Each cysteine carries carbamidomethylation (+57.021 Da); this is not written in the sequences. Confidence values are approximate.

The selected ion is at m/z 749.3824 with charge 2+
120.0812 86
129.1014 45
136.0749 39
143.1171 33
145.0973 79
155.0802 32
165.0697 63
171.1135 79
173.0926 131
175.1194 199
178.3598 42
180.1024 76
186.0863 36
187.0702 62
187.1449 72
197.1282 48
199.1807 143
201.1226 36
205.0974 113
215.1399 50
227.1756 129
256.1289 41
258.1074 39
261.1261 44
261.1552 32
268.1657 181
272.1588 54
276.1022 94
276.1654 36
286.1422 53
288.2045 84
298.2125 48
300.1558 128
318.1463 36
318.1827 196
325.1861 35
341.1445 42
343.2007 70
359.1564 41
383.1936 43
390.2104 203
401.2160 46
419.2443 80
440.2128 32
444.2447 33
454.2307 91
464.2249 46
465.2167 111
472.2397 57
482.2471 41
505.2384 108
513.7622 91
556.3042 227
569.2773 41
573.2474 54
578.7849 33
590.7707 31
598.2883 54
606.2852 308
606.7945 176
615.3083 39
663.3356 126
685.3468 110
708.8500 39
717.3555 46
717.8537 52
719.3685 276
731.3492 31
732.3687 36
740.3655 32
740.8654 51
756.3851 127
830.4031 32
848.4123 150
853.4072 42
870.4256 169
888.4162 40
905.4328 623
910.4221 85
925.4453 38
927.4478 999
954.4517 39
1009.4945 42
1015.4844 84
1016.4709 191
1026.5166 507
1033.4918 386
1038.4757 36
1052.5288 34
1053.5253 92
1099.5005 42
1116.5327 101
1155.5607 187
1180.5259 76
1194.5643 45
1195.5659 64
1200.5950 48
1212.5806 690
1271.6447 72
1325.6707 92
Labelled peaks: 175.1194 = y1 +R, 288.2045 = y2 +L, 419.2443 = y3 +M, 556.3042 = y4 +H, 685.3468 = y5 +E, 756.3851 = y6 +A, 870.4256 = y7 +N, 927.4478 = y8 +G, 464.2249 = y8++, 1026.5166 = y9 +V, 513.7622 = y9++, 1155.5607 = y10 +E, 1212.5806 = y11 +G, 606.7945 = y11++, 1325.6707 = y12 +I, 663.3356 = y12++, 173.0926 = b2 +AT, 343.2007 = b4 +IG, 472.2397 = b5 +E, 853.4072 = y7-NH3, 910.4221 = y8-NH3, 1009.4945 = y9-NH3, 569.2773 = y10-H2O++, 1194.5643 = y11-H2O, 1195.5659 = y11-NH3, 155.0802 = b2-H2O, 268.1657 = b3-H2O, 325.1861 = b4-H2O, 454.2307 = b5-H2O, 145.0973 = a2, 444.2447 = a5, 740.8654 = precursor-NH3++, 143.1171 = internal-IG-CO, 171.1135 = internal-IG, 186.0863 = internal-NA, 187.0702 = internal-GE, 187.1449 = internal-TI-CO, 197.1282 = internal-TI-H2O, 215.1399 = internal-TI, 272.1588 = internal-TIG, 286.1422 = internal-GEV, 300.1558 = internal-IGE
ID: ATIGEVGNAEHMLR, 90%
Modified residues: none; Explained intensity: 52%; Protein match: Large ribosomal subunit protein uL2 (rplB, Q9KNY7); Position in protein: 190-203; Organism: Vibrio cholerae; Neutral mass: 1496.750 Da; Order not shown by the fragments: A1-T2

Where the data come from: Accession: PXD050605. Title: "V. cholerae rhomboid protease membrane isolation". The sample derives from Vibrio cholerae O1 biovar El Tor str. N16961. Recorded for this sample: strain: N16961; material: membrane fraction; fraction: gel band 10. The sample was digested using trypsin. Which instrument? Orbitrap Fusion Lumos.